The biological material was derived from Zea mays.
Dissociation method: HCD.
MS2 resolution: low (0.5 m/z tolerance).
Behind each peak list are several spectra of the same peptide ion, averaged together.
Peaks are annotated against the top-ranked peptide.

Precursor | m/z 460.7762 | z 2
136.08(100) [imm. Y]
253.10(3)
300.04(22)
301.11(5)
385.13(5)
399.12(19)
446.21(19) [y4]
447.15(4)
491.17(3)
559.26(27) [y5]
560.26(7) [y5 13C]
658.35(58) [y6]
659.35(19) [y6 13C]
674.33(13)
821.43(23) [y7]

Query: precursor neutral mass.
Take the m/z, subtract 1.00728, multiply what remains by 2, and you get 919.538 Da.

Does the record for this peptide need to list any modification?
None to report.

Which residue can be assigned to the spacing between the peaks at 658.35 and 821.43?
The match is tyrosine (Y): gap 163.08, residue mass 163.06.

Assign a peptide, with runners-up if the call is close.
VYVLDALK
Estimated confidence: very high, 99%

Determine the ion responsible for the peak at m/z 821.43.
The peak at m/z 821.43 is assigned to y7, which represents the last 7 residues (YVLDALK), charge 1+.

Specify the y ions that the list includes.
y4, y5, y6 and y7.